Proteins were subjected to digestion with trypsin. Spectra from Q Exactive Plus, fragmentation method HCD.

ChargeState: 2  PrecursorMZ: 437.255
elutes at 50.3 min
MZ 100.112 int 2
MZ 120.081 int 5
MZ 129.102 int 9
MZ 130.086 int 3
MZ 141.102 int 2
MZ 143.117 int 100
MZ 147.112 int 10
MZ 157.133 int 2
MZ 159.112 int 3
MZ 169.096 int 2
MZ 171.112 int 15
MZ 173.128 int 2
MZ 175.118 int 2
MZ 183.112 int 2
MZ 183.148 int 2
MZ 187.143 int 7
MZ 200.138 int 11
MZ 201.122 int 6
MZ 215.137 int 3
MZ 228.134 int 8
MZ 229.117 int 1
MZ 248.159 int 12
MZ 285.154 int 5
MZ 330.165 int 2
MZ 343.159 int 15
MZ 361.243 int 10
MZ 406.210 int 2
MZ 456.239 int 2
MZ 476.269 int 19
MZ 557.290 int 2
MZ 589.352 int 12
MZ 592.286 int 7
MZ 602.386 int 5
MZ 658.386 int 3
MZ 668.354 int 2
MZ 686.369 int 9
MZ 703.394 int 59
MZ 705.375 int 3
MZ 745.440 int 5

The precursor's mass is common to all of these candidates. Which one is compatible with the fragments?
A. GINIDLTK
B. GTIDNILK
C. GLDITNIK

GINIDLTK, candidate A. In terms of matched b and y ions, the counts are 8 for A, 1 for B and 3 for C.

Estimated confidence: very strong
Explained peaks:
y1-H2O: 129.102
y1-NH3: 130.086
a2: 143.117
y1: 147.112
b2: 171.112
internal LT-CO: 187.143
internal IN-CO: 200.138
internal ID-CO: 201.122
internal LT: 215.137
internal IN: 228.134
internal ID: 229.117
y2: 248.159
b3: 285.154
internal DLT: 330.165
internal NID: 343.159
y3: 361.243
y4: 476.269
y5: 589.352
y6-NH3: 686.369
y6: 703.394